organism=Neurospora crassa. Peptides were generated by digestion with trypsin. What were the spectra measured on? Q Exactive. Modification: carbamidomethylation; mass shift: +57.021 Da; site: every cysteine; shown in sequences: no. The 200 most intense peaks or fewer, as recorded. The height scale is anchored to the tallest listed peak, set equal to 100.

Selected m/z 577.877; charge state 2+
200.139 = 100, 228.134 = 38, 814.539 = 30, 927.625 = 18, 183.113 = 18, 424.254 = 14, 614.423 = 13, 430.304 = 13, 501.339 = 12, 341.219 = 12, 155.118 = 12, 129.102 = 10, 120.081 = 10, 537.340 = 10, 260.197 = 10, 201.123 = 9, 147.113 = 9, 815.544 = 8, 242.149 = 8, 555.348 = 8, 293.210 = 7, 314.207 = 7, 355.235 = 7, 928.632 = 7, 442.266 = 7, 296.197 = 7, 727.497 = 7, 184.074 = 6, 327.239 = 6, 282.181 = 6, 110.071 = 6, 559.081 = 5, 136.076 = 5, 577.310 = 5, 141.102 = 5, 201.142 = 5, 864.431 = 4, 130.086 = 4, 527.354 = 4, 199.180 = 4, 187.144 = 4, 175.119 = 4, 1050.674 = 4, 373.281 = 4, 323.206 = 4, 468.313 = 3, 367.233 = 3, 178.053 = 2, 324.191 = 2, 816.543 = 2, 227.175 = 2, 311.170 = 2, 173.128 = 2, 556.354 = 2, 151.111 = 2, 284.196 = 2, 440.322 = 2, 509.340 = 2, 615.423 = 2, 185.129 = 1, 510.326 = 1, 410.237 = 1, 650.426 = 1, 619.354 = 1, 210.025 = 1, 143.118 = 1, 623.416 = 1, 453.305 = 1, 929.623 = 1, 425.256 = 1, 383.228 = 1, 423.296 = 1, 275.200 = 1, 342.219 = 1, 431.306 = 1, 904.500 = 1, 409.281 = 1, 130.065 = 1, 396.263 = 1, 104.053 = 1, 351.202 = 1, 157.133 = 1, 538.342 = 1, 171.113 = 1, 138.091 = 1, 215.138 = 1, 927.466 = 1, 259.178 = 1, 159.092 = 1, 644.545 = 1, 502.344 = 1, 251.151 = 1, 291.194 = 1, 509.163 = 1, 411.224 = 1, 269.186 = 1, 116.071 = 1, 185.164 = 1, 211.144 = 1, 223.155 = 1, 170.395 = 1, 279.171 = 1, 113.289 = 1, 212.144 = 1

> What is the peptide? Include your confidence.
NLISILAGLLK (99%)

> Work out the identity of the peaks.
129.102  y_1-H2O
130.086  y_1-NH3
143.118  internal GL-CO
147.113  y_1
157.133  internal LA-CO
171.113  internal GL
173.128  internal IS-CO
183.113  internal IS-H2O
185.129  internal LA
199.180  internal LI-CO
200.139  a_2
201.123  internal IS
201.142  a_2 M+1
227.175  internal LI
228.134  b_2
242.149  internal LAG
260.197  y_2
284.196  internal GLL
296.197  internal LIS-H2O
314.207  internal LIS
323.206  b_3-H2O
324.191  b_3-NH3
341.219  b_3
342.219  b_3 M+1
355.235  internal ILAG
373.281  y_3
410.237  b_4-H2O
411.224  b_4-NH3
430.304  y_4
431.306  y_4 M+1
501.339  y_5
502.344  y_5 M+1
614.423  y_6
615.423  y_6 M+1
814.539  y_8
815.544  y_8 M+1
816.543  y_8 M+2
927.625  y_9
928.632  y_9 M+1

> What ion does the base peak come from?
m/z 200.139 is due to a_2, that is, the first 2 residues (NL), charge 1+, minus CO.